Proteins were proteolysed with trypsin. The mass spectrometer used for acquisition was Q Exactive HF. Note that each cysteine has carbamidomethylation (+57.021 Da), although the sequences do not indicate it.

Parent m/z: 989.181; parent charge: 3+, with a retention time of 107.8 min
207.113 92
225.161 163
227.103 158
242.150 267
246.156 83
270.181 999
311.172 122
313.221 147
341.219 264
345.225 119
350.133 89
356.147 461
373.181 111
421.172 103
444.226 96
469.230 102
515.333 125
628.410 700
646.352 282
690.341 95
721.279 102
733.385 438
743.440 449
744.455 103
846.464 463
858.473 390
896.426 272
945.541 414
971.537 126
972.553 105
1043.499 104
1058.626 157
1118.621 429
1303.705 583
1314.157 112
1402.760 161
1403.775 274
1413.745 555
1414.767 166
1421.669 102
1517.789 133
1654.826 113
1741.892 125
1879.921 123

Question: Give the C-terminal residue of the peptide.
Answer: Arginine, symbol R.

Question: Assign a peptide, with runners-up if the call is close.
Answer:
  VGLASFDVQGIHSHDVGQFLDDLGIAVR (almost certain, 99%)

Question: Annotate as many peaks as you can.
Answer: 242.150 is internal-GLA; 270.181 is b3+; 313.221 is a4+; 341.219 is b4+; 345.225 is y3+; 350.133 is internal-SFD; 421.172 is internal-ASFD; 515.333 is y5+; 628.410 is y6+; 690.341 is b7+; 743.440 is y7+; 858.473 is y8+; 971.537 is y9+; 1118.621 is y10+; 1303.705 is y12+; 1402.760 is y13+; 1403.775 is y13+ 13C; 1517.789 is y14+; 1654.826 is y15+; 1741.892 is y16+

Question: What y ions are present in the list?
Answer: y3, y5, y6, y7, y8, y9, y10, y12, y13, y14, y15 and y16.